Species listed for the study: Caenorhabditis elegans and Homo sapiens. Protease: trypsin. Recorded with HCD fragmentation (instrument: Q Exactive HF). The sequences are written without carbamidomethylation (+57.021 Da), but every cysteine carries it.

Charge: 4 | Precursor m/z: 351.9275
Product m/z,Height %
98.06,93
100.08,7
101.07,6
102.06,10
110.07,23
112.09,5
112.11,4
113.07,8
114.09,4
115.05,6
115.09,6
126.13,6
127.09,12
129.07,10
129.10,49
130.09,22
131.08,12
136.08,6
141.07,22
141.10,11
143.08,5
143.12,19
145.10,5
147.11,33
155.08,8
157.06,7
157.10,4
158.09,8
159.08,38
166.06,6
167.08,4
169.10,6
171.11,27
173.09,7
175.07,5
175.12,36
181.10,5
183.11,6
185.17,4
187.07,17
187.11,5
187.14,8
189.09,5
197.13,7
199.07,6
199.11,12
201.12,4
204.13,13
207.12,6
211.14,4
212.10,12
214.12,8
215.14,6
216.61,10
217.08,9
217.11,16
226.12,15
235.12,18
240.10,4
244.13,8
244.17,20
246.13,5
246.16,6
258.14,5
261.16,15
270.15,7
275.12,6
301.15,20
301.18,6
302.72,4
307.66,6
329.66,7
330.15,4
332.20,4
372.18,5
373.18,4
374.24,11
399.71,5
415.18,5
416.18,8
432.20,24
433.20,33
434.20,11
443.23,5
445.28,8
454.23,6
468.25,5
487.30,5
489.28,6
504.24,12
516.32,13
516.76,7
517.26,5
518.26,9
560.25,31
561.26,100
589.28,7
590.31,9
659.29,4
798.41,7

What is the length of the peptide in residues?
Residue count: 13.

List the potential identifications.
1. VASDPHHASEINK (99%)

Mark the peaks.
147.11: y1
261.16: y2
131.08: y2^2
374.24: y3
590.31: y5
798.41: y7
399.71: y7^2
516.76: y9^2
171.11: b2
258.14: b3
373.18: b4
129.10: y1-H2O
130.09: y1-NH3
244.13: y2-NH3
143.12: a2
102.06: immonium E
110.07: immonium H